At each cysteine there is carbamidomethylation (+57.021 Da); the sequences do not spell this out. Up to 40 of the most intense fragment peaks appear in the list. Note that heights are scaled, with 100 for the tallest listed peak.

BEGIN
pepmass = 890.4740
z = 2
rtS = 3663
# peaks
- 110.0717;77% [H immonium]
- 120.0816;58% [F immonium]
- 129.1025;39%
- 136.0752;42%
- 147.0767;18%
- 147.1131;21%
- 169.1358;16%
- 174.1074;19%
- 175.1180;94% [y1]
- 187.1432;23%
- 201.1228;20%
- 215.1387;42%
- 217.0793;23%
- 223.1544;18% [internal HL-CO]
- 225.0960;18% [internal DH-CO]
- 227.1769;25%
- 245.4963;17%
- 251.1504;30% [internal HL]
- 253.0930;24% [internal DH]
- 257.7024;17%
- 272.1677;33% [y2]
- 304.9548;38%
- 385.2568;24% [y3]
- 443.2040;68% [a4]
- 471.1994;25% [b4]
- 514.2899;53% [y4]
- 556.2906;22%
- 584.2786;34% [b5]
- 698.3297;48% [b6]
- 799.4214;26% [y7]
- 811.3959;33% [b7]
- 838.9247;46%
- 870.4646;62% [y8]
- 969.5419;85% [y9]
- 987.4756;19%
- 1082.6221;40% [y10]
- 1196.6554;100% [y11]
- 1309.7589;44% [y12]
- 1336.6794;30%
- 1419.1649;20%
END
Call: FADHLNIVAAVDELPR (confidence 0.99)
Modified residues: none | Error: +1.1 ppm | Bond coverage: 10 of 15

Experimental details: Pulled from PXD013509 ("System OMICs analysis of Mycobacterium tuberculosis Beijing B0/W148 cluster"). The sample under study is from Mycobacterium tuberculosis. Sample conditions: material: cells; medium: Middlebrook 7H9 with OADC; extract: whole-cell lysate, in-gel trypsin digest. The proteins underwent trypsin digestion. For these measurements the instrument was Q Exactive.